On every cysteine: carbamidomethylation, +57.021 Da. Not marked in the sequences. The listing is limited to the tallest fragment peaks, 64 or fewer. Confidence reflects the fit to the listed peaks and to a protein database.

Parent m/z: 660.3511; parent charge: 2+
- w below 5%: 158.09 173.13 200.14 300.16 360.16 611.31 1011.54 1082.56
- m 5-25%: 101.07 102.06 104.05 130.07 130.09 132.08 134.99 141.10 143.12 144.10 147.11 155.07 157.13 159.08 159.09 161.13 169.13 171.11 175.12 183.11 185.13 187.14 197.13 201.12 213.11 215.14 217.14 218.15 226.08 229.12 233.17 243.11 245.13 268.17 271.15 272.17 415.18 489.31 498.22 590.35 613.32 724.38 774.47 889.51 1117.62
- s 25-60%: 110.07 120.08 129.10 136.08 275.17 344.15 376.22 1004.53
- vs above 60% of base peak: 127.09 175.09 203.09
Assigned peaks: none made
Match: none found

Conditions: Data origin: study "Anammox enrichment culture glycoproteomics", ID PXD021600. The study's record names Candidatus Kuenenia stuttgartensis and Candidatus Brocadia sapporoensis. Sample conditions: material: enrichment culture biomass. Proteins were cut into peptides with trypsin. Instrument: Q Exactive, HCD.